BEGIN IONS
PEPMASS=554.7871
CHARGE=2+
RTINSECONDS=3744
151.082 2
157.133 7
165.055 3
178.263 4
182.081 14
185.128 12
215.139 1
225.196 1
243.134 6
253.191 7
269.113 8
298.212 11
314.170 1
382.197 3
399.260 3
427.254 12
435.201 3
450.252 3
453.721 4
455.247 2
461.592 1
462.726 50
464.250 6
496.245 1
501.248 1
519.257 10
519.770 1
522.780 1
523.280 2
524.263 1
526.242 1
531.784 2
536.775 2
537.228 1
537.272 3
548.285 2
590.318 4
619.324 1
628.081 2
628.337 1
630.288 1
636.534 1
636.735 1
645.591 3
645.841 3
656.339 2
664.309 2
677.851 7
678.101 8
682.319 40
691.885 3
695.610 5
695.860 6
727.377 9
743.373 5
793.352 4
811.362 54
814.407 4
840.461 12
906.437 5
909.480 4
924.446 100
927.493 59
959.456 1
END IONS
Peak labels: 182.081 = y1 +Y | 269.113 = y2 +S | 382.197 = y3 +L | 519.257 = y4 +H | 682.319 = y5 +Y | 811.362 = y6 +E | 924.446 = y7 +L | 462.726 = y7++ | 185.128 = b2 +AL | 298.212 = b3 +L | 427.254 = b4 +E | 590.318 = b5 +Y | 727.377 = b6 +H | 840.461 = b7 +L | 927.493 = b8 +S | 464.250 = b8++ | 501.248 = y4-H2O | 664.309 = y5-H2O | 793.352 = y6-H2O | 906.437 = y7-H2O | 453.721 = y7-H2O++ | 909.480 = b8-H2O | 455.247 = b8-H2O++ | 157.133 = a2 | 399.260 = a4 | 215.139 = int LE-CO | 243.134 = int LE
Putative peptide: ALLEYHLSY (confidence 99%)
Mods: none
Mass error: -0.4 ppm
Species: Homo sapiens
Observed mass: 1107.560 Da
Order not shown by the fragments: A1-L2

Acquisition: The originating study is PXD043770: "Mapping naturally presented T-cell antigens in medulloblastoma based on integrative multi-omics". The sample originates from Homo sapiens. The spectra come from peptides that were not subjected to protease digestion. Mass spectrometer Orbitrap Fusion Lumos, fragmentation CID.